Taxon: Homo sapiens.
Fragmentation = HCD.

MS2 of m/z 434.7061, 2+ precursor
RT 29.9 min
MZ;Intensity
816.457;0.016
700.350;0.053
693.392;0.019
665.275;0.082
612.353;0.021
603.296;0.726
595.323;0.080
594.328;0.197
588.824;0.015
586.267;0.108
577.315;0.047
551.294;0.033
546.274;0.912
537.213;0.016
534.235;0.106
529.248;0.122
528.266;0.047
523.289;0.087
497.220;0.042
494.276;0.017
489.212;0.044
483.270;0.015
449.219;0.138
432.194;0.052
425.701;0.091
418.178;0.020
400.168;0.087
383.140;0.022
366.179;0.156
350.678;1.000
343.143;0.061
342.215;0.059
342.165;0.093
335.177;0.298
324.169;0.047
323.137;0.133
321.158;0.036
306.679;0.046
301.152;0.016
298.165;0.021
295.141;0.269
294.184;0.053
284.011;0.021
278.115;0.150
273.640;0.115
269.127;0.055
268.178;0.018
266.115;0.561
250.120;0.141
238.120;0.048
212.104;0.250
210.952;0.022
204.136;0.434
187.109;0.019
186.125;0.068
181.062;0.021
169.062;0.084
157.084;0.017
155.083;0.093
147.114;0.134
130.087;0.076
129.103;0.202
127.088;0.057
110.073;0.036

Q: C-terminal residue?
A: K, lysine.

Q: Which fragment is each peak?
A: GP-CO internal 127.088, y1-H2O 129.103, y1-NH3 130.087, y1 147.114, GP internal 155.083, b2 169.062, y2-H2O 186.125, y2-NH3 187.109, y2 204.136, PN internal 212.104, a3 238.120, b3 266.115, GPN internal 269.127, y5^2 273.640, a4 295.141, b4 323.137, y3 335.177, y7-NH3^2 342.165, PNM internal 343.143, y7^2 350.678, PGPN internal 366.179, GPNM internal 400.168, prec-H2O^2 425.701, y4-NH3 432.194, y4 449.219, PGPNM internal 497.220, y5-NH3 529.248, b6 534.235, y5 546.274, y6-NH3 586.267, y6 603.296, b7 665.275, y7 700.350

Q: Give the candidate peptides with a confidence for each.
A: [Gln->pyro-Glu]-QGPGPNMGK
Conf.: 0.99

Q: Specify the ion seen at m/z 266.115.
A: The ion at m/z 266.115 is b3, corresponding to the first 3 residues (QGP), charge 1+.

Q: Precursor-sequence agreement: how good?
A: The calculated m/z comes out at 434.7027, for an error of +7.8 ppm.